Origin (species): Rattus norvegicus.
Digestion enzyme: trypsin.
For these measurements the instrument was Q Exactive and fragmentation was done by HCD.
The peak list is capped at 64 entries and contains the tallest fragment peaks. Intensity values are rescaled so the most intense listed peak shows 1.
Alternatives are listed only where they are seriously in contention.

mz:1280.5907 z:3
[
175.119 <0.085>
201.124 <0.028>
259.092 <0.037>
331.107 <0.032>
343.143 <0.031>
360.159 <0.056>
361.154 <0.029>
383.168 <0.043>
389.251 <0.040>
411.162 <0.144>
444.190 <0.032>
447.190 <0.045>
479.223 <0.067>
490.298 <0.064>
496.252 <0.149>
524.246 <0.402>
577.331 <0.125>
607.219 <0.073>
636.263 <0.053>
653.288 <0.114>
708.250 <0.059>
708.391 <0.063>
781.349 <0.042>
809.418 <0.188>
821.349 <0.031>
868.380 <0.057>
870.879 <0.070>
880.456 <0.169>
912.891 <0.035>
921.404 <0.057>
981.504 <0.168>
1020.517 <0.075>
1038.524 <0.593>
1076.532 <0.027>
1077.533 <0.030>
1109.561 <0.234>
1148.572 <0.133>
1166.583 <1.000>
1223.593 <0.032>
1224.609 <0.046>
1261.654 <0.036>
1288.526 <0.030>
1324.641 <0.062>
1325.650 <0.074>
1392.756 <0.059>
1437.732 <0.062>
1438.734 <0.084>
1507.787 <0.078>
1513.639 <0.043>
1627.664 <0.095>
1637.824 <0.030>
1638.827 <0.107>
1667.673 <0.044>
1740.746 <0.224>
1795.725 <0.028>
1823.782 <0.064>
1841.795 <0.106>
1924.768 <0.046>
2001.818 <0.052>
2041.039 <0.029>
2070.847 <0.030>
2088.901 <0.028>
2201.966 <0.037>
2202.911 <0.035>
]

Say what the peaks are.
y1 +R: 175.119
y3 +TL: 389.251
y4 +T: 490.298
y5 +S: 577.331
y7 +TM: 809.418
y8 +A: 880.456
y9 +T: 981.504
y10 +G: 1038.524
y11 +A: 1109.561
y12 +G: 1166.583
y14 +LI: 1392.756
y15 +D: 1507.787
y16 +M: 1638.827
b4: 411.162
b5 +I: 524.246
b6 +E: 653.288
b7 +Q: 781.349
b8 +S: 868.380
b14: 1627.664
b15 +L: 1740.746
b15++: 870.879
b16 +T: 1841.795
b16++: 921.404
b17 +C[Carbamidomethyl]: 2001.818
y10-H2O: 1020.517
y12-H2O: 1148.572
y13-H2O: 1261.654
b6-NH3: 636.263
b16-H2O: 1823.782
b16-NH3++: 912.891
b18-H2O: 2070.847
a4: 383.168
a5: 496.252
SI internal: 201.124
C[Carbamidomethyl]SI-H2O internal: 343.143
IMD internal: 360.159
C[Carbamidomethyl]SI internal: 361.154
SIMD internal: 447.190

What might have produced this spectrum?
[Gln->pyro-Glu]-QANNIEQSEYSHENLTC[Carbamidomethyl]SIMDLIGAGTATMSTTLR
Confidence in the match: 0.99

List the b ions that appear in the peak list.
b4, b5, b6, b7, b8, b14, b15, b16 and b17.

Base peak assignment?
m/z 1166.583 is labelled y12, which refers to the last 12 residues (GAGTATMSTTLR), charge 1+.

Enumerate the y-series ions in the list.
y1, y3, y4, y5, y7, y8, y9, y10, y11, y12, y14, y15 and y16.

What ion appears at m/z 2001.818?
The ion at m/z 2001.818 is b17, corresponding to the first 17 residues (QANNIEQSEYSHENLTC), charge 1+.